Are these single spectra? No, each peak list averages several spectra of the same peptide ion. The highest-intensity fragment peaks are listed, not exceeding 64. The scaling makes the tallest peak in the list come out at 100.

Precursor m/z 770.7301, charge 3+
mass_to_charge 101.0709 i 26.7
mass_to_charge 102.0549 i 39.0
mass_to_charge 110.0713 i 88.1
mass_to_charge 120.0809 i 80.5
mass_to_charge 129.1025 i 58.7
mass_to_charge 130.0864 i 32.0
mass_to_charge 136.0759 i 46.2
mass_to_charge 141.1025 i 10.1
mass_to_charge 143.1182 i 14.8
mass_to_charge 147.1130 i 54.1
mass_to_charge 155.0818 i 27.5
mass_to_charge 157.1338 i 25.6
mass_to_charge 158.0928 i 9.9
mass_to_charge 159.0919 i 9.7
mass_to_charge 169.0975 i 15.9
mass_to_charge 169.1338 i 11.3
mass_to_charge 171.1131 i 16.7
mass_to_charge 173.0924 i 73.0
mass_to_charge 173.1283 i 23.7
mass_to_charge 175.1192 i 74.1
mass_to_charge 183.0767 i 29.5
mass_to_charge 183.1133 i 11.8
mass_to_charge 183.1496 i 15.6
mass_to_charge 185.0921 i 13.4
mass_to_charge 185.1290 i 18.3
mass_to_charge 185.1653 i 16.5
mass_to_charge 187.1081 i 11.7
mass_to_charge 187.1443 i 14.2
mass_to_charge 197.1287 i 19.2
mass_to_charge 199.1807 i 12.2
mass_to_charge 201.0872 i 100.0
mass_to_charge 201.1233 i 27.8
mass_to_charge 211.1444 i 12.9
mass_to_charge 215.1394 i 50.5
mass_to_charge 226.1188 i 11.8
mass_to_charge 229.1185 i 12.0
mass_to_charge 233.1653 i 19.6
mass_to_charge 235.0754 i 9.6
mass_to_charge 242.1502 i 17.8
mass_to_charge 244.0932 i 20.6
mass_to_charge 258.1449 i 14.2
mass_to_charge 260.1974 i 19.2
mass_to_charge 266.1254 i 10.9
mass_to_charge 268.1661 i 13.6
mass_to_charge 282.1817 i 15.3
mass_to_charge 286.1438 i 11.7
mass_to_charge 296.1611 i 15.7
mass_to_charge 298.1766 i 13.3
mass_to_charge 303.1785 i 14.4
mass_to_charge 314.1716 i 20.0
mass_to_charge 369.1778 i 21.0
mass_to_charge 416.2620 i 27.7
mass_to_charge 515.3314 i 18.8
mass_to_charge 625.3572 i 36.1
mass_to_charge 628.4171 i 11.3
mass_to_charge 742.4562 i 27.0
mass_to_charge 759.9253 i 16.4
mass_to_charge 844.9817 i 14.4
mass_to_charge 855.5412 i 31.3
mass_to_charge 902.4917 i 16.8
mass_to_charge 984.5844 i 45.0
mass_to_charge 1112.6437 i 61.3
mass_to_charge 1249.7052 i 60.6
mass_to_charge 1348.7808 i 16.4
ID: EALEN(deam)GISM(ox)VHQELNLVLQR
Conf.: very strong, 99%
Competing matches: n/a
Molecular formula: C98H164N28O34S; Calculated mass: 2309.1685 Da; Bonds covered: 13 of 19; Source protein: Galactose/methyl galactoside import ATP-binding protein MglA (mglA, P0AAG8); Residues: 84-103; Order not shown by the fragments: E1-A2, E4-M9
Interpreted peaks: imm. Q = 101.07; a1 = 102.05; imm. H = 110.07; GI-CO internal = 143.12; AL-CO internal = 157.13; y1-NH3 = 158.09; GI internal = 171.11; a2 = 173.09; IS-CO internal = 173.13; y1 = 175.12; b2-H2O = 183.08; IS-H2O internal = 183.11; AL internal = 185.13; b2 = 201.09; IS internal = 201.12; SM(ox) internal = 235.08; LQ internal = 242.15; GIS internal = 258.14; HQ internal = 266.13; N(deam)GI internal = 286.14; b3-H2O = 296.16; y2 = 303.18; b3 = 314.17; y3 = 416.26; y4 = 515.33; y10++ = 625.36; y5 = 628.42; y6 = 742.46; y7 = 855.54; y8 = 984.58; y9 = 1112.64; y10 = 1249.71; y11 = 1348.78

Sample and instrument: The sample is from Escherichia coli. Spectra were acquired by HCD fragmentation.